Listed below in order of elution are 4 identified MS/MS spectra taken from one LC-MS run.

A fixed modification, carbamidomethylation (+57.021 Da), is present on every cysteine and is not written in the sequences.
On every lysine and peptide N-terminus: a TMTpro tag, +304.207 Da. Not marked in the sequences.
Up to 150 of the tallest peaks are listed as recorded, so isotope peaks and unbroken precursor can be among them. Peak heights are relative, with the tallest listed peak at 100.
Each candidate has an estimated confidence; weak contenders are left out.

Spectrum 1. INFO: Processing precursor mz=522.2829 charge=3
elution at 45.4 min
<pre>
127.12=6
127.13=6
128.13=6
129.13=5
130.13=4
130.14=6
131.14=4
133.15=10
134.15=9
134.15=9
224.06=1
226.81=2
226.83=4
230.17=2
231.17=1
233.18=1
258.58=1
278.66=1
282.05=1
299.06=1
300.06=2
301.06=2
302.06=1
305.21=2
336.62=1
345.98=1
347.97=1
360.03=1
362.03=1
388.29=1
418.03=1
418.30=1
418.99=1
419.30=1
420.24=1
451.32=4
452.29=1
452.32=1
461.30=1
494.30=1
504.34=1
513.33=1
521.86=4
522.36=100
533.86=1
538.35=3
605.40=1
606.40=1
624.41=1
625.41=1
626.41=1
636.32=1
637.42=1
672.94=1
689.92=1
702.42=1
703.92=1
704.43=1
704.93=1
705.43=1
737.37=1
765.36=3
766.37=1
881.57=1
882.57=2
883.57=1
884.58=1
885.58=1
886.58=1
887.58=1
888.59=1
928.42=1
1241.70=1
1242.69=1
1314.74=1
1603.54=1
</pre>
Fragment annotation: 451.32 is y1 +K | 538.35 is y2 +S | 637.42 is y3 +V | 420.24 is b1 +D | 636.32 is b3 +SQ[Deamidated] | 765.36 is b4 +E | 928.42 is b5 +Y | 737.37 is a4 | 305.21 is intact tag | 127.12 is reporter ion | 127.13 is reporter ion | 128.13 is reporter ion | 129.13 is reporter ion | 130.13 is reporter ion | 130.14 is reporter ion | 131.14 is reporter ion | 133.15 is reporter ion | 134.15 is reporter ion | 134.15 is reporter ion | 452.32 is y1 isotope | 766.37 is b4 isotope
Peptide: DSQ[Deamidated]EYVSK
Est. probability: 0.98
Could also be: none close
Mass error: -0.6 ppm

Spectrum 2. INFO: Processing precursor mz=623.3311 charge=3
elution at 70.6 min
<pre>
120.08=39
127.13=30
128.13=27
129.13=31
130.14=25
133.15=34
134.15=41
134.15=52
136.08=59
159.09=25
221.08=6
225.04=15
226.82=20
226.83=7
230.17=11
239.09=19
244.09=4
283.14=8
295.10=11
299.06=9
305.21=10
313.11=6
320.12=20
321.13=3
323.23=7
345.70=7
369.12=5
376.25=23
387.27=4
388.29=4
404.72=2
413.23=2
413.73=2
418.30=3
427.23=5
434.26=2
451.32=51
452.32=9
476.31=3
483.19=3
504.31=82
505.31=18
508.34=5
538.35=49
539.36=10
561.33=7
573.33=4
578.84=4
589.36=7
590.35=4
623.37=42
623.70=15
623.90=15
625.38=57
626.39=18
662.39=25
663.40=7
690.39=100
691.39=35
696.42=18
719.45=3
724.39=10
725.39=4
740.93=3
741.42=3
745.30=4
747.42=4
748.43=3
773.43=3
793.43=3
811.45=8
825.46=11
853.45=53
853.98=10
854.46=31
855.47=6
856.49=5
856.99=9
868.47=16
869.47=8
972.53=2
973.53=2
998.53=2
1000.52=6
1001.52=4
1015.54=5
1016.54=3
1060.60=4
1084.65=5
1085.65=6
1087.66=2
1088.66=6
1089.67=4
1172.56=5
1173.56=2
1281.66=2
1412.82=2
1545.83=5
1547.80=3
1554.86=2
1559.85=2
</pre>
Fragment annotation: 451.32 is y1 +K | 538.35 is y2 +S | 625.38 is y3 +S | 696.42 is y4 +A | 811.45 is y5 +D | 868.47 is y6 +G | 1015.54 is y7 +F | 376.25 is b1 +A | 504.31 is b2 +Q | 690.39 is b3 +W | 853.45 is b4 +Y | 1000.52 is b5 +F | 1172.56 is b7 +GD | 476.31 is a2 | 662.39 is a3 | 825.46 is a4 | 972.53 is a5 | 244.09 is internal GDA | 320.12 is internal FGD | 483.19 is internal YFGD | 120.08 is Imm-F | 136.08 is Imm-Y | 159.09 is Imm-W | 305.21 is intact tag | 127.13 is reporter ion | 128.13 is reporter ion | 129.13 is reporter ion | 130.14 is reporter ion | 133.15 is reporter ion | 134.15 is reporter ion | 134.15 is reporter ion | 321.13 is internal FGD isotope | 452.32 is y1 isotope | 505.31 is b2 isotope | 539.36 is y2 isotope | 626.39 is y3 isotope | 663.40 is a3 isotope | 691.39 is b3 isotope | 854.46 is b4 isotope | 855.47 is b4 2nd isotope | 869.47 is y6 isotope | 973.53 is a5 isotope | 1001.52 is b5 isotope | 1016.54 is y7 isotope | 1173.56 is b7 isotope
Peptide: AQWYFGDASSK
Est. probability: 0.99
Could also be: none close
Mass error: -2.5 ppm

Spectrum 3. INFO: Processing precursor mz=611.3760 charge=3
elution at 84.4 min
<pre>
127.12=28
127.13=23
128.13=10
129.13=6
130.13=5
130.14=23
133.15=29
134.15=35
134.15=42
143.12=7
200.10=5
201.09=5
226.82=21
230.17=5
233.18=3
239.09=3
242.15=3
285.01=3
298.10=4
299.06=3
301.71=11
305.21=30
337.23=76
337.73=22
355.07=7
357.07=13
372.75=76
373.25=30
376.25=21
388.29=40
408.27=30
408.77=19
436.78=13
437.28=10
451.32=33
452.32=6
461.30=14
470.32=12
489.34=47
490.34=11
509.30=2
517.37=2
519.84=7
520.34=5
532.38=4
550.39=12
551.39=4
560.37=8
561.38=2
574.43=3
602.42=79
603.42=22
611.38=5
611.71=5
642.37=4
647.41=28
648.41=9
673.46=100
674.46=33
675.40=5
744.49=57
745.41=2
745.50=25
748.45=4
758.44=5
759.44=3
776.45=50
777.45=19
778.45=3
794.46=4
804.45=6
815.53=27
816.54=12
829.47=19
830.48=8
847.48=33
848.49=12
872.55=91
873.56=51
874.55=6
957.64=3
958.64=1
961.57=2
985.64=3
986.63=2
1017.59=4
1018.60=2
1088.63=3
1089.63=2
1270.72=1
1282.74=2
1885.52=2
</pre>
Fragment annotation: 451.32 is y1 +K | 550.39 is y2 +V | 647.41 is y3 +D[Dehydrated] | 776.45 is y4 +E | 847.48 is y5 +A | 1017.59 is y7 +GI | 509.30 is y7 2+ | 1088.63 is y8 +A | 376.25 is b1 +A | 489.34 is b2 +I | 602.42 is b3 +L | 673.46 is b4 +A | 744.49 is b5 +A | 815.53 is b6 +A | 872.55 is b7 +G | 985.64 is b8 +I | 1282.74 is b11 +AED[Dehydrated] | 532.38 is y2-H2O | 758.44 is y4-H2O | 829.47 is y5-H2O | 574.43 is a3 | 957.64 is a8 | 611.38 is precursor 3+ | 200.10 is internal AAG | 201.09 is internal AE | 242.15 is internal AGI | 298.10 is internal AED[Dehydrated] | 305.21 is intact tag | 127.12 is reporter ion | 127.13 is reporter ion | 128.13 is reporter ion | 129.13 is reporter ion | 130.13 is reporter ion | 130.14 is reporter ion | 133.15 is reporter ion | 134.15 is reporter ion | 134.15 is reporter ion | 452.32 is y1 isotope | 490.34 is b2 isotope | 551.39 is y2 isotope | 603.42 is b3 isotope | 611.71 is precursor 3+ isotope | 648.41 is y3 isotope | 674.46 is b4 isotope | 745.50 is b5 isotope | 759.44 is y4-H2O isotope | 777.45 is y4 isotope | 778.45 is y4 2nd isotope | 816.54 is b6 isotope | 830.48 is y5-H2O isotope | 848.49 is y5 isotope | 873.56 is b7 isotope | 874.55 is b7 2nd isotope | 958.64 is a8 isotope | 986.63 is b8 isotope | 1018.60 is y7 isotope | 1089.63 is y8 isotope
Peptide: AILAAAGIAED[Dehydrated]VK
Est. probability: 0.90
Could also be: none close
Mass error: -0.1 ppm

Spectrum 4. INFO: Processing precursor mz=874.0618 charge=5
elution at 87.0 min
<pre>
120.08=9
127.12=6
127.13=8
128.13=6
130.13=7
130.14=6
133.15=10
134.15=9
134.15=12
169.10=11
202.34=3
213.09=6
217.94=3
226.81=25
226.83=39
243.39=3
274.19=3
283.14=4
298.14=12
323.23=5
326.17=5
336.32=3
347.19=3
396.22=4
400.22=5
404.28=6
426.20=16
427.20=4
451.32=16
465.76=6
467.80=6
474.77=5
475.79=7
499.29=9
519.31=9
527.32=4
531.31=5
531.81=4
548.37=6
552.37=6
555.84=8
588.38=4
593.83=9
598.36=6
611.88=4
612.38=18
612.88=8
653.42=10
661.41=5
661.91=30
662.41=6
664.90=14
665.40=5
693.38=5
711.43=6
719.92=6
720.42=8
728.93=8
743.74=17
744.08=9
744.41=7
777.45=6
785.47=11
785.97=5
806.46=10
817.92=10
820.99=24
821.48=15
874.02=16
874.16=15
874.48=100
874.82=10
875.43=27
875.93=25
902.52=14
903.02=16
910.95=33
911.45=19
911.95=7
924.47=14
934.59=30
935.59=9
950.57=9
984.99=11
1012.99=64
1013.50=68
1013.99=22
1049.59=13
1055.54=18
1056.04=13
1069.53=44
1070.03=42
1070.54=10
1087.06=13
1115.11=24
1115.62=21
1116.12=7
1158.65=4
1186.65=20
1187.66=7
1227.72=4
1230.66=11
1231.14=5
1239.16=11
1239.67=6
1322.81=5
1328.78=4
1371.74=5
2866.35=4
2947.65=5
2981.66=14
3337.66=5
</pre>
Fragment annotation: 451.32 is y1 +K | 552.37 is y2 +T | 653.42 is y3 +T | 934.59 is y6 +PAI | 467.80 is y6 2+ | 1328.78 is y10 | 664.90 is y10 2+ | 728.93 is y11 2+ +Q | 785.47 is y12 2+ +I | 820.99 is y13 2+ +A | 902.52 is y14 2+ +Y | 1115.11 is y18 2+ | 743.74 is y18 3+ | 404.28 is b1 +V | 519.31 is b2 +N[Deamidated] | 1049.59 is b7 | 1186.65 is b8 +H | 593.83 is b8 2+ | 817.92 is b12 2+ | 910.95 is b14 2+ +DA | 1012.99 is b16 2+ +FG | 1069.53 is b17 2+ +L | 527.32 is y7-H2O 2+ | 719.92 is y11-H2O 2+ | 720.42 is y11-NH3 2+ | 1158.65 is a8 | 169.10 is internal PA | 298.14 is internal PAE | 400.22 is internal IQTG | 426.20 is internal PAEQ | 120.08 is Imm-F | 127.12 is reporter ion | 127.13 is reporter ion | 128.13 is reporter ion | 130.13 is reporter ion | 130.14 is reporter ion | 133.15 is reporter ion | 134.15 is reporter ion | 134.15 is reporter ion | 427.20 is internal PAEQ isotope | 665.40 is y10 2+ isotope | 744.08 is y18 3+ isotope | 744.41 is y18 3+ 2nd isotope | 785.97 is y12 2+ isotope | 821.48 is y13 2+ isotope | 903.02 is y14 2+ isotope | 911.45 is b14 2+ isotope | 911.95 is b14 2+ 2nd isotope | 935.59 is y6 isotope | 1013.50 is b16 2+ isotope | 1013.99 is b16 2+ 2nd isotope | 1070.03 is b17 2+ isotope | 1070.54 is b17 2+ 2nd isotope | 1115.62 is y18 2+ isotope | 1116.12 is y18 2+ 2nd isotope | 1187.66 is b8 isotope
Peptide: VN[Deamidated]GFNVLHPMGYDAFGLPAEQYAIQTGVHPAITTK
Est. probability: 0.98
Could also be: none close
Mass error: -0.6 ppm; Protein: Leucine--tRNA ligase (leuS, Q6MQU3); Location: 67-101; Organism: Bdellovibrio bacteriovorus

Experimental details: Digestion protease: trypsin. The measurements were made on Orbitrap Fusion Lumos.